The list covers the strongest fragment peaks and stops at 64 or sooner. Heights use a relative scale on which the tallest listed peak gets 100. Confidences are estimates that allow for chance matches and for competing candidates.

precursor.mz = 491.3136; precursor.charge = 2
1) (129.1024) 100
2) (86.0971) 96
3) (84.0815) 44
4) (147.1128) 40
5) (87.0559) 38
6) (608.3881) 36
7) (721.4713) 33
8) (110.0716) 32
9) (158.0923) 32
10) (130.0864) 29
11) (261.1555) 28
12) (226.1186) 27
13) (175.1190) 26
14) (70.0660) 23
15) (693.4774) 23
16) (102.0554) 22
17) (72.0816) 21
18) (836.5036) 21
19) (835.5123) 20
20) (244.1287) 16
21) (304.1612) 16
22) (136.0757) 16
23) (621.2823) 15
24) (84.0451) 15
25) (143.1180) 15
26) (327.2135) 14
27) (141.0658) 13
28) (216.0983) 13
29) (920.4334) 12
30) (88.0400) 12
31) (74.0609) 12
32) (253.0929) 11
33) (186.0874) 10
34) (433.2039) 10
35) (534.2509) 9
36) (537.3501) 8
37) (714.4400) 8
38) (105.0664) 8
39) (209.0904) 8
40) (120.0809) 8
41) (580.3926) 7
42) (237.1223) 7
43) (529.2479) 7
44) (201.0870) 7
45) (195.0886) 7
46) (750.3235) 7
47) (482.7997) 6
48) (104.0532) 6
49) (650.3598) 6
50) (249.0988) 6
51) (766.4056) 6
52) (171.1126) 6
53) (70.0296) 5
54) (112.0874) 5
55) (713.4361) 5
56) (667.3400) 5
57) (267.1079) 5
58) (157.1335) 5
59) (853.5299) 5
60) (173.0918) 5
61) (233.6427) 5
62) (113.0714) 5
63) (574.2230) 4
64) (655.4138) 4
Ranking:
  AVRPLALNK (confidence 0.99)
Modified residues: none
Molecular formula: C44H80N14O11
Monoisotopic mass: 980.6131 Da
Precursor mass error: -0.5 ppm
Intensity explained: 57%
Bonds covered: 6 of 8
Protein match: NADH dehydrogenase I, L subunit (MXAN_1082, Q1DDD1)
Organism: Myxococcus xanthus
Stretches of unproven order: A1-V2, P4-L5
Matched peaks: 70.0660 is imm. P; 72.0816 is imm. V; 84.0815 is imm. K-NH3; 86.0971 is imm. L/I; 87.0559 is imm. N; 112.0874 is imm. R-NH3; 129.1024 is y1-H2O; 130.0864 is y1-NH3; 143.1180 is a2; 147.1128 is y1; 171.1126 is b2; 244.1287 is y2-NH3; 261.1555 is y2; 327.2135 is b3; 482.7997 is prec-NH3 2+; 537.3501 is b5; 580.3926 is a6; 608.3881 is b6; 655.4138 is y6; 693.4774 is a7; 721.4713 is b7; 835.5123 is b8
Likely also present: NAIDHGLESTEER (3+), giving 175.1190 is y1; 186.0874 is b2; 304.1612 is y2; 433.2039 is y3; 534.2509 is y4; 621.2823 is y5; 750.3235 is y6; 920.4334 is y8

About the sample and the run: The sample was obtained from Myxococcus xanthus DK 1622. Conditions of this sample: strain: DK1622 derivative. Protease for the digest: trypsin. The data come from Q Exactive.